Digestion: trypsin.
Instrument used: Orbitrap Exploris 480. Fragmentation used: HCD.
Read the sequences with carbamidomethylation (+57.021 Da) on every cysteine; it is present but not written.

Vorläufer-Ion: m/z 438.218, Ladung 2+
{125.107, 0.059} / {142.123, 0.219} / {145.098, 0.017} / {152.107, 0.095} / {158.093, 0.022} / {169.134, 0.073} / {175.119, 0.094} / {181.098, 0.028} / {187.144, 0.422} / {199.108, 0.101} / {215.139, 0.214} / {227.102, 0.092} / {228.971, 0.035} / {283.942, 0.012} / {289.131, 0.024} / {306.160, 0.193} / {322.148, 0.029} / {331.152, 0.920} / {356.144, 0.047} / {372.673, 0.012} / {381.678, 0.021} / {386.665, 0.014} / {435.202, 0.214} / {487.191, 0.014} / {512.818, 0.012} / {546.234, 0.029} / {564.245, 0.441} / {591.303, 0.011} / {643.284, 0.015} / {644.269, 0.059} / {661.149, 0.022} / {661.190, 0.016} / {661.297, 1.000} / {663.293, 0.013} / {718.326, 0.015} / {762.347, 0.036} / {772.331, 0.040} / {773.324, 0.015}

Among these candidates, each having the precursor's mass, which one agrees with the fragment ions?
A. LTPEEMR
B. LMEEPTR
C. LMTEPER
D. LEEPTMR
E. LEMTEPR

Best fit: A
Matched b and y ions per candidate: 9 for A, 3 for B, 3 for C, 4 for D and 3 for E.

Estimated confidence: 0.99
Peaks accounted for:
661.30: y5
331.15: y5++
564.25: y4
187.14: a2
215.14: b2
435.20: y3
306.16: y2
199.11: int. TP
175.12: y1
227.10: int. PE
644.27: y5-NH3
356.14: int. PEE
762.35: y6
546.23: y4-H2O
322.15: y5-H2O++
181.10: int. TP-H2O
289.13: y2-NH3
158.09: y1-NH3
381.68: y6++
643.28: y5-H2O
372.67: y6-H2O++